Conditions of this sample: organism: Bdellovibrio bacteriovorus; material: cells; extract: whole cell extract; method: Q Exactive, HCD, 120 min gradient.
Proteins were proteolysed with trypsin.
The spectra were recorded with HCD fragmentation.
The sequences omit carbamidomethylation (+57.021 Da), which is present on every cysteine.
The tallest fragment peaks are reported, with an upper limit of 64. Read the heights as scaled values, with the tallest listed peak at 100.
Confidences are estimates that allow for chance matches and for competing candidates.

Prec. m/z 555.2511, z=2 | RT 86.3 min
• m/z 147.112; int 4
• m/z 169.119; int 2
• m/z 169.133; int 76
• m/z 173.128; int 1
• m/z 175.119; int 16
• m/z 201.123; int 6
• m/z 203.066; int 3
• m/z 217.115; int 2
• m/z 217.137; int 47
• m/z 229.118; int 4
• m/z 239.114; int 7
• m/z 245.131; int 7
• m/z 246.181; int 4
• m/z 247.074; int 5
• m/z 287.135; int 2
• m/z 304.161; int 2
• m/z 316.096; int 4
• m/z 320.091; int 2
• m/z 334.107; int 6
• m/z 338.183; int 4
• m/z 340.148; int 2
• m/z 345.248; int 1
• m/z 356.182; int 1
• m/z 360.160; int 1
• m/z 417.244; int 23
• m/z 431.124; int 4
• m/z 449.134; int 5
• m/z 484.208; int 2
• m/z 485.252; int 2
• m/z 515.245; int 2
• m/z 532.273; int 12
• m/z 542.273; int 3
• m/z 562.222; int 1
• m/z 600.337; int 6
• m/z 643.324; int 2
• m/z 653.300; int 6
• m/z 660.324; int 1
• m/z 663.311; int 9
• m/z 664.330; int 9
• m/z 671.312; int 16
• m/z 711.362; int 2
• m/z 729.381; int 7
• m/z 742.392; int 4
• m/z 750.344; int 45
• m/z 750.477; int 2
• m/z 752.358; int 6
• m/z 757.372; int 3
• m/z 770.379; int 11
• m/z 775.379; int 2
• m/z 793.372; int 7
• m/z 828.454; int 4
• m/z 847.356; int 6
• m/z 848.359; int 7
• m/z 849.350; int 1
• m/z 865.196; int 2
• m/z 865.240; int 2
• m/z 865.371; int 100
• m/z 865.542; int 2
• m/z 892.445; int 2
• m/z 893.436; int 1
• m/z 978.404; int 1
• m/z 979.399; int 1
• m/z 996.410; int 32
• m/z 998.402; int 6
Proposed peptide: LMDSMDLER (very strong)
Formula: C44H76N12O17S2; Error: -1.5 ppm; Bonds covered: 8 of 8; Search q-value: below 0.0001; Source protein: Large ribosomal subunit assembly factor BipA (bipA, A0A150WCS3); Measured neutral mass: 1108.488 Da; Residues whose order the peaks leave open: none
Assigned peaks: 175.119: y1, 201.123: DL-CO internal, 203.066: DS internal, 217.137: a2, 229.118: DL internal, 245.131: b2, 247.074: MD internal, 287.135: y2-NH3, 304.161: y2, 316.096: MDS-H2O internal, 334.107: MDS internal, 360.160: b3, 417.244: y3, 449.134: DSMD internal, 515.245: y4-NH3, 532.273: y4, 663.311: y5, 750.344: y6, 847.356: y7-H2O, 865.371: y7, 978.404: y8-H2O, 996.410: y8
Likely co-fragmented peptide: HTVFGEVVEGM[Oxidation]DVVK/3 at m/z 554.61, with 147.112: y1, 239.114: b2, 246.181: y2, 338.183: b3, 345.248: y3, 485.252: b4, 542.273: b5, 664.330: y6, 671.312: b6, 770.379: b7, 793.372: y7, 892.445: y8